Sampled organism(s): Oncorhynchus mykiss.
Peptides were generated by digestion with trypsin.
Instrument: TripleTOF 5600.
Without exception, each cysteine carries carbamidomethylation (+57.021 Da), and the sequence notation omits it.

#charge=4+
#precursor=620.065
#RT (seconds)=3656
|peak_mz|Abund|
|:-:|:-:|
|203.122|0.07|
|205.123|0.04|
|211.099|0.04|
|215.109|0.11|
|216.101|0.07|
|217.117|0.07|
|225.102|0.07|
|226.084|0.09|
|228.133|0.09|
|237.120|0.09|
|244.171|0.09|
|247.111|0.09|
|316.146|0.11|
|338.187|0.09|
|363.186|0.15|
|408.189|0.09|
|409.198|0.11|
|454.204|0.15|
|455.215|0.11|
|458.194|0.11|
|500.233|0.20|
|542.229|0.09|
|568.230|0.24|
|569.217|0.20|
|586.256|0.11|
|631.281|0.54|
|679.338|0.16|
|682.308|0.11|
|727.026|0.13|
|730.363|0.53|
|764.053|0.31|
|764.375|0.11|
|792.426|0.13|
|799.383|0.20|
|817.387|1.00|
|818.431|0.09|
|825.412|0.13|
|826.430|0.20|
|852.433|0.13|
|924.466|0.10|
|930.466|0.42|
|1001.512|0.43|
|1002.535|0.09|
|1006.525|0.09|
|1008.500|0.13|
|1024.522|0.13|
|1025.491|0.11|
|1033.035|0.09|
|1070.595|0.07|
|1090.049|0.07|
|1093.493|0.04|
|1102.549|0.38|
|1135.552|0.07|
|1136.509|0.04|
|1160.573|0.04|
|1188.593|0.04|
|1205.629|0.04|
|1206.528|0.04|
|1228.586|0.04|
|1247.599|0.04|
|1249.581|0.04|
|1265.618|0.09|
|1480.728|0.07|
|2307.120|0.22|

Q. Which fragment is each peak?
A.
- y3, 363.186
- y5, 631.281
- y5^2+, 316.146
- y5^3+, 211.099
- y6, 730.363
- y7, 817.387
- y7^2+, 409.198
- y8, 930.466
- y9, 1001.512
- y10, 1102.549
- y11, 1265.618
- y13, 1480.728
- y18^2+, 1033.035
- y19^2+, 1090.049
- y19^3+, 727.026
- y20, 2307.120
- y7-H2O, 799.383
- y11-H2O, 1247.599
- y15-H2O^2+, 852.433
- y18-NH3^2+, 1024.522
- b12-H2O^2+, 679.338
- VQ internal, 228.133

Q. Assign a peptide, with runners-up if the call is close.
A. {"AVQNLDDIKNTYTALSVMHSEK": "99%"}

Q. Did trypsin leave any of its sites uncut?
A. The peptide has 1, after K9.